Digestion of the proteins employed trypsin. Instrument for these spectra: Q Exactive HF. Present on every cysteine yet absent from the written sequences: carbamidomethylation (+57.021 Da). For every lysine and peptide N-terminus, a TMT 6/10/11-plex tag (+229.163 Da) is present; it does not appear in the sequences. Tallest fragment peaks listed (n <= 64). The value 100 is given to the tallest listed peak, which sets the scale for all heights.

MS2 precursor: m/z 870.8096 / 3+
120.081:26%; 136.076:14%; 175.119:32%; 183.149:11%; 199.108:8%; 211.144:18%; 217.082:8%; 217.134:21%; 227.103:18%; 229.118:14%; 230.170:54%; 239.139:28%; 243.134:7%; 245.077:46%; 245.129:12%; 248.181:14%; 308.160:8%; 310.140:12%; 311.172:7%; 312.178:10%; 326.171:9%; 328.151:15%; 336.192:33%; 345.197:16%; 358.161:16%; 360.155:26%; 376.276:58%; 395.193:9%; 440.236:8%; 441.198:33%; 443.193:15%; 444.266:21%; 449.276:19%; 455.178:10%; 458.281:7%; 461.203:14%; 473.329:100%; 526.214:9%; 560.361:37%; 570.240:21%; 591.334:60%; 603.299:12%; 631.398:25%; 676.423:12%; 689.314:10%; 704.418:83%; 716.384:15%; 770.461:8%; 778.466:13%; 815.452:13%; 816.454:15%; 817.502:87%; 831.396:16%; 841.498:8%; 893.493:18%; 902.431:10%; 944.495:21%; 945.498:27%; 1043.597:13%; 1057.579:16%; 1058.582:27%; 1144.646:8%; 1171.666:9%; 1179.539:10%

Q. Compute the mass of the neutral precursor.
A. 2609.407 Da; that is (m/z − 1.00728) times 3.

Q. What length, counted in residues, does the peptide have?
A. Residue count: 19.

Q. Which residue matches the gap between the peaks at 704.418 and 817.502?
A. Taking the difference yields 113.084, in agreement with leucine or isoleucine (L/I), residue mass 113.084.

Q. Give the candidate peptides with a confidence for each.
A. {"DVFILPETPFDTLDFASPK": "almost certain"}

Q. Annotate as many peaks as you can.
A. [(120.081, "imm(F)"), (183.149, "internal-LP-CO"), (199.108, "internal-TP"), (211.144, "internal-LP"), (217.082, "internal-DT"), (217.134, "internal-PF-CO"), (227.103, "internal-PE"), (229.118, "internal-LD"), (230.170, "cleaved tag"), (245.129, "internal-PF"), (310.140, "internal-PET-H2O"), (328.151, "internal-PET"), (345.197, "b1+"), (360.155, "internal-PFD"), (376.276, "y1+"), (444.266, "b2+"), (461.203, "internal-TPFD"), (473.329, "y2+"), (560.361, "y3+"), (591.334, "b3+"), (631.398, "y4+"), (676.423, "a4+"), (689.314, "internal-PFDTLD"), (704.418, "b4+"), (778.466, "y5+"), (817.502, "b5+"), (893.493, "y6+"), (945.498, "y15-NH3++"), (1043.597, "b7+"), (1144.646, "b8+")]

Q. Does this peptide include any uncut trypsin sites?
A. No, none.

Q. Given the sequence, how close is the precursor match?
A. m/z calculated: 870.8084. Resulting error: +1.3 ppm.